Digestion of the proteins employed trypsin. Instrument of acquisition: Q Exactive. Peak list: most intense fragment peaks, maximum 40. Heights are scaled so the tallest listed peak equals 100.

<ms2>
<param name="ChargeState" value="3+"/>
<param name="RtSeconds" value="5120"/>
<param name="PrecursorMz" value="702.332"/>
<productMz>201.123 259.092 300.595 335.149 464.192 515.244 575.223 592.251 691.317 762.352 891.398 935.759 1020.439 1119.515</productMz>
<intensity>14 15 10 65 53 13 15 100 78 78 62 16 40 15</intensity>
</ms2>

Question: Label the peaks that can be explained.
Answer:
y2: 335.15
y3: 464.19
y4: 592.25
y5: 691.32
y6: 762.35
y7: 891.40
y8: 1020.44
y9: 1119.52
b5: 515.24
y4-NH3: 575.22
int. LS: 201.12
int. EE: 259.09

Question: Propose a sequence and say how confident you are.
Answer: ADLSQLQTEVEEAVQEC[Carbamidomethyl]R (firm, 99%)

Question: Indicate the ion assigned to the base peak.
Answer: m/z 592.251: y4, the last 4 residues (QECR), charge 1+.

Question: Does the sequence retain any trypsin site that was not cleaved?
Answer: No missed cleavages.

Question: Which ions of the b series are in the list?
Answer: b5.

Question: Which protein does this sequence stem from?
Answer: Myosin-7 (Myh7, Q91Z83), residues 1732 to 1749.